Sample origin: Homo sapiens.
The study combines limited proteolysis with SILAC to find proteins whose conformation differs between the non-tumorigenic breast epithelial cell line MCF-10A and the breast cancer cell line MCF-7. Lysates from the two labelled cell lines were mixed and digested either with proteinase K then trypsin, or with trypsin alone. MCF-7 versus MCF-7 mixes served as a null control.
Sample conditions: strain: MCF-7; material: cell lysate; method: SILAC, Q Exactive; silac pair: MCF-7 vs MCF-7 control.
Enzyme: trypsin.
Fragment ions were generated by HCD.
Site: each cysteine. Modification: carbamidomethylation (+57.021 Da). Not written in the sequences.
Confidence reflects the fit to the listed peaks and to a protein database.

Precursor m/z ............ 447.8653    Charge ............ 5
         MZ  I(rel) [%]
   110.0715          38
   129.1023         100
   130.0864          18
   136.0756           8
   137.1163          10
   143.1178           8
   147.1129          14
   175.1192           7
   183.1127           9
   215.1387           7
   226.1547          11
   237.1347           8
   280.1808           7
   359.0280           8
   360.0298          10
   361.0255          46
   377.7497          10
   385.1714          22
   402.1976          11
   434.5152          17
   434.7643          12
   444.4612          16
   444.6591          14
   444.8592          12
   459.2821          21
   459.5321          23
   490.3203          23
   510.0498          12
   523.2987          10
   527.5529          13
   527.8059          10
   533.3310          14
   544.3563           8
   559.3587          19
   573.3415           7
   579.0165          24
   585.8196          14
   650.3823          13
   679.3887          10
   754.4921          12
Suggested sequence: KASDVHEVRKVLGEKGKNIK [90%]
Monoisotopic mass: 2234.2859 Da | Matched intensity: 55% | Cleavages seen: 8 of 19 | From protein: Pyruvate kinase PKM (PKM, P14618) | Organism: Homo sapiens | Residues whose order the peaks leave open: K1-A2, V8-K15, G16-I19
Interpreted peaks: [(110.0715, "immonium H"), (129.1023, "y1-18"), (130.0864, "y1-17"), (147.1129, "y1"), (183.1127, "b2-17"), (280.1808, "y5^2+"), (385.1714, "b4-17"), (402.1976, "b4"), (444.4612, "parent-17^5+"), (444.6591, "parent-17^5+ iso1"), (444.8592, "parent-17^5+ iso2"), (490.3203, "y13^3+"), (533.3310, "y14^3+"), (559.3587, "y5"), (579.0165, "y15^3+"), (650.3823, "y17^3+"), (679.3887, "y18^3+")]